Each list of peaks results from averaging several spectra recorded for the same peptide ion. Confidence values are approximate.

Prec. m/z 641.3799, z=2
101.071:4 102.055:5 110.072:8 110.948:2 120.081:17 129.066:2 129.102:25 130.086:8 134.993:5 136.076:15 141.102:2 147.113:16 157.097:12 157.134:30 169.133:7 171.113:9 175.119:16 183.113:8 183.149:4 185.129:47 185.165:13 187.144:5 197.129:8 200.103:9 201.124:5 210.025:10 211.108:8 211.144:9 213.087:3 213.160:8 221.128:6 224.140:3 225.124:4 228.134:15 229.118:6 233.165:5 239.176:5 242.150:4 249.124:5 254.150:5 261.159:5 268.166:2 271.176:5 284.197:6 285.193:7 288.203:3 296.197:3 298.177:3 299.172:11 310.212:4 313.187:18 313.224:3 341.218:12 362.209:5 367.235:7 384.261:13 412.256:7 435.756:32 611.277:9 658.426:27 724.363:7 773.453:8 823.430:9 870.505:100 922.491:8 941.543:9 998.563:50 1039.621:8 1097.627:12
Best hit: ALVGAPDGSLIIR
Estimated probability: 0.99
Not ruled out: none
Molecular formula: C57H100N16O17
Theoretical neutral mass: 1280.7452 Da
Bond coverage: 8 of 12
Order taken from the database: A1-L2, G8-I11
Peak annotations: 101.071 int GA-28, 129.066 int GA, 129.102 int VG-28, 157.097 int VG, 157.134 a2, 175.119 y1, 183.113 int SL-18, 185.129 b2, 185.165 int LV-28, 201.124 int SL, 213.087 int PD, 213.160 int LV, 228.134 int VGA, 271.176 y2-17, 284.197 b3, 288.203 y2, 313.224 a4, 341.218 b4, 384.261 y3-17, 412.256 b5, 435.756 y8(2+), 658.426 y6, 773.453 y7, 870.505 y8, 941.543 y9, 998.563 y10, 1097.627 y11

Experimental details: Taxon: Escherichia coli. Fragmented using HCD.